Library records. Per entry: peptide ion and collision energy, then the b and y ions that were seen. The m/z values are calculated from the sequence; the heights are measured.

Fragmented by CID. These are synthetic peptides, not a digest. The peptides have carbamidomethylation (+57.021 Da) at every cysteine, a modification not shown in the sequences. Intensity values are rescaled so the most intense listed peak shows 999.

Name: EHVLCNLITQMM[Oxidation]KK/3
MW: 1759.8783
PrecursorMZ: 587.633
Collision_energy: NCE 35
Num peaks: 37
183.592 4 b3++
240.134 58 b4++
267.109 81 b2
275.208 17 y2
277.145 11 y4++
320.150 26 b5++
341.175 29 y5++
366.177 61 b3
377.171 22 b6++
391.699 82 y6++
422.243 14 y3
433.713 67 b7++
448.241 48 y7++
479.261 28 b4
490.255 43 b8++
504.783 31 y8++
540.779 27 b9++
553.284 78 y4
561.804 118 y9++
639.292 16 b5
641.819 442 y10++
670.328 31 b11++
681.342 63 y5
698.361 879 y11++
743.846 43 b12++
747.896 999 y12++
753.335 159 b6
782.390 285 y6
807.894 24 b13++
816.425 36 y13++
866.419 52 b7
895.474 95 y7
979.503 17 b8
1008.558 19 y8
1122.601 8 y9
1339.650 2 b11
1486.685 4 b12

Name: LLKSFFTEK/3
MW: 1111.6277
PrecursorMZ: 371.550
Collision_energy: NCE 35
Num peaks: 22
147.113 104 y1
178.139 4 b3++
189.105 31 y3++
227.175 165 b2
262.639 80 y4++
276.155 37 y2
295.189 63 b5++
336.174 53 y5++
355.270 406 b3
368.723 2 b6++
377.203 84 y3
419.247 10 b7++
443.737 999 y7++
483.768 107 b8++
500.279 613 y8++
524.271 76 y4
589.371 27 b5
671.340 10 y5
736.439 7 b6
758.372 86 y6
837.487 3 b7
886.467 2 y7

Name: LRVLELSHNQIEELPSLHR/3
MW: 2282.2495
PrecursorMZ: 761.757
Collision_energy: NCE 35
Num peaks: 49
213.135 1 y3++
270.192 16 b2
305.177 22 y5++
306.197 9 b5++
312.178 38 y2
369.261 32 b3
406.255 11 b7++
425.262 34 y3
426.240 31 y7++
474.785 92 b8++
482.345 67 b4
490.762 38 y8++
512.294 61 y4
531.806 328 b9++
547.304 55 y9++
595.836 999 b10++
609.347 951 y5
611.333 204 y10++
611.388 204 b5
652.378 597 b11++
668.354 157 y11++
716.899 661 b12++
722.431 339 y6
724.472 201 b6
736.884 241 y12++
780.400 77 y13++
781.420 591 b13++
811.504 180 b7
836.942 98 y14++
837.962 547 b14++
851.473 350 y7
886.489 80 b15++
901.463 104 y15++
930.005 33 b16++
948.562 216 b8
958.005 65 y16++
980.516 702 y8
986.547 101 b17++
1007.539 134 y17++
1055.076 133 b18++
1062.605 105 b9
1085.590 31 y18++
1093.600 358 y9
1190.664 38 b10
1221.659 105 y10
1303.748 23 b11
1335.702 44 y11
1561.833 4 b13
1674.917 7 b14

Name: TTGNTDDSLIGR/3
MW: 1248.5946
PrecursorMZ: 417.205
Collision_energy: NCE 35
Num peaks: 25
173.116 123 y3++
175.119 144 y1
203.103 56 b2
229.658 116 y4++
232.140 451 y2
260.124 32 b3
273.174 92 y5++
330.687 67 y6++
345.224 999 y3
374.167 55 b4
438.725 41 y8++
458.309 263 y4
475.215 22 b5
495.746 11 y9++
524.257 48 y10++
545.341 79 y5
574.781 33 y11++
590.242 25 b6
660.367 33 y6
705.269 10 b7
775.394 28 y7
792.301 11 b8
876.442 1 y8
905.385 13 b9
990.485 1 y9

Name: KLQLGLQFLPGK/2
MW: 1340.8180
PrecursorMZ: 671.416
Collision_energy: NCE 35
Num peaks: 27
204.134 35 y2
242.186 50 b2
301.187 631 y3
327.221 2 b6++
370.245 24 b3
414.271 63 y4
430.255 2 y8++
483.329 62 b4
486.797 2 y9++
521.326 3 b9++
540.350 24 b5
550.827 5 y10++
561.340 59 y5
569.853 4 b10++
607.369 25 y11++
653.434 77 b6
689.398 48 y6
781.493 60 b7
802.482 41 y7
859.504 235 y8
928.561 107 b8
972.588 167 y9
1041.646 999 b9
1100.646 118 y10
1138.698 14 b10
1195.720 18 b11
1213.730 135 y11

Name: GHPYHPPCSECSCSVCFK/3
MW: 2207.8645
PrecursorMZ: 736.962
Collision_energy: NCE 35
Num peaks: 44
228.106 2 b4++
277.144 2 y4++
292.140 1 b3
294.181 8 y2
320.660 1 y5++
444.191 4 y7++
454.212 10 y3
455.204 7 b4
473.703 3 b8++
517.219 4 b9++
524.206 5 y8++
553.280 7 y4
581.740 11 b10++
592.263 47 b5
632.244 5 y10++
640.312 9 y5
661.756 22 b11++
689.315 2 b6
705.272 31 b12++
712.259 5 y11++
760.785 1 y12++
785.287 7 b13++
786.368 3 b7
800.343 10 y6
809.312 183 y13++
828.803 6 b14++
877.841 23 y14++
878.337 23 b15++
887.375 10 y7
946.399 2 b8
958.353 14 b16++
959.373 18 y15++
1007.899 999 y16++
1031.887 12 b17++
1033.431 4 b9
1047.406 14 y8
1076.429 1 y17++
1162.474 4 b10
1176.448 3 y9
1263.480 3 y10
1322.504 1 b11
1423.511 1 y11
1520.564 1 y12
1617.616 18 y13

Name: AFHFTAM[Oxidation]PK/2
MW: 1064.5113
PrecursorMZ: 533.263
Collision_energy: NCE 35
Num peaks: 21
219.113 7 b2
244.166 45 y2
252.124 1 b4++
302.648 1 b5++
338.166 94 b6++
356.172 189 b3
391.201 27 y3
411.684 2 b7++
424.210 999 y7++
460.210 7 b8++
462.238 46 y4
497.744 66 y8++
503.240 74 b4
563.286 163 y5
604.288 40 b5
675.325 28 b6
710.354 391 y6
822.360 84 b7
847.413 65 y7
919.413 2 b8
994.482 1 y8

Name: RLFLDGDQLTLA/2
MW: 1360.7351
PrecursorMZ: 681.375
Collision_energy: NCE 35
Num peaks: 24
203.139 45 y2
270.192 19 b2
304.187 65 y3
351.700 4 b6++
409.214 5 b7++
417.261 49 b3
417.271 49 y4
473.243 10 b8++
529.785 92 b9++
530.345 95 b4
545.329 22 y5
580.309 626 b10++
636.851 999 b11++
645.372 159 b5
660.356 7 y6
702.393 17 b6
717.378 23 y7
817.420 37 b7
832.405 36 y8
945.479 102 b8
945.489 102 y9
1058.563 223 b9
1092.557 8 y10
1159.611 313 b10

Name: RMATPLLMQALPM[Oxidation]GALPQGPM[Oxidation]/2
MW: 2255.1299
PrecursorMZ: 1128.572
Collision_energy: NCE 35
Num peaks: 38
320.127 24 y3
460.234 55 b4
545.239 831 y5
557.286 15 b5
557.299 15 b10++
613.841 22 b11++
658.323 114 y6
662.367 16 b12++
670.370 32 b6
729.360 9 y7
783.455 77 b7
786.381 47 y8
799.914 51 b15++
856.456 14 b16++
904.983 27 b17++
914.495 93 b8
933.417 11 y9
969.012 117 b18++
997.523 179 b19++
1030.470 550 y10
1042.554 75 b9
1046.049 118 b20++
1113.591 73 b10
1143.554 31 y11
1214.591 45 y12
1226.675 602 b11
1323.728 21 b12
1342.649 30 y13
1470.763 155 b13
1473.690 58 y14
1527.784 58 b14
1586.774 36 y15
1598.822 167 b15
1711.906 999 b16
1796.911 23 y17
1808.958 22 b17
1937.017 67 b18
1994.038 38 b19